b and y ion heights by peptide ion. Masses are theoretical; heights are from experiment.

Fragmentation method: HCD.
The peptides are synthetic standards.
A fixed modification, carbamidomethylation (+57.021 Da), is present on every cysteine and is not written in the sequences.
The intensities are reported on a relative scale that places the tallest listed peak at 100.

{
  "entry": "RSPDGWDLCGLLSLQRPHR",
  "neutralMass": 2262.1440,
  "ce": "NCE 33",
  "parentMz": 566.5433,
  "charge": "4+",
  "msms": [[175.119, 12, "y1+"], [244.140, 3, "b2+"], [350.164, 5, "b6++"], [407.678, 4, "b7++"], [409.231, 4, "y3+"], [446.247, 5, "y11+++"], [447.257, 9, "y7++"], [456.220, 11, "b4+"], [503.799, 20, "y8++"], [513.242, 22, "b5+"], [560.341, 10, "y9++"], [588.852, 92, "y10++"], [668.867, 100, "y11++"], [699.321, 9, "b6+"], [725.409, 27, "y12++"], [782.922, 19, "y13++"], [814.348, 62, "b7+"], [927.432, 13, "b8+"], [1144.484, 1, "b10+"]]
}

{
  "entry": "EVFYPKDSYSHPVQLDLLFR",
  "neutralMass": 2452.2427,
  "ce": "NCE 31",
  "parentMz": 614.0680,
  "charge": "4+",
  "msms": [[175.119, 19, "y1+"], [218.139, 5, "y3++"], [229.118, 25, "b2+"], [274.681, 5, "y4++"], [322.187, 72, "y2+"], [376.187, 6, "b3+"], [435.271, 100, "y3+"], [548.355, 89, "y4+"], [550.827, 27, "y9++"], [606.656, 9, "y15+++"], [619.356, 6, "y10++"], [639.007, 80, "y16+++"], [662.872, 5, "y11++"], [663.382, 65, "y5+"], [693.362, 21, "y17+++"], [725.836, 6, "b12++"], [742.385, 20, "y18+++"], [744.404, 5, "y12++"], [775.370, 18, "b13++"], [776.466, 31, "y6+"], [787.920, 12, "y13++"], [839.399, 11, "b14++"], [845.433, 39, "y14++"], [904.525, 25, "y7+"], [909.481, 16, "y15++"], [953.455, 3, "b16++"], [958.007, 30, "y16++"], [1003.594, 3, "y8+"], [1100.646, 30, "y9+"]]
}

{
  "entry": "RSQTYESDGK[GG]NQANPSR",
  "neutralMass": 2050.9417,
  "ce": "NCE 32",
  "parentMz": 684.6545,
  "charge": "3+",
  "msms": [[175.119, 12, "y1+"], [262.151, 7, "y2+"], [359.204, 100, "y3+"], [372.199, 11, "b3+"], [473.247, 77, "y4+"], [484.209, 6, "b8++"], [543.276, 12, "y9++"], [544.284, 86, "y5+"], [633.789, 15, "b10++"], [636.310, 31, "b5+"], [672.342, 55, "y6+"], [690.811, 8, "b11++"], [754.840, 6, "b12++"], [765.353, 53, "b6+"], [786.385, 98, "y7+"], [847.380, 7, "b14++"], [852.385, 18, "b7+"], [967.412, 66, "b8+"], [1024.433, 39, "b9+"], [1085.545, 7, "y9+"], [1266.571, 16, "b10+"], [1287.604, 7, "y11+"]]
}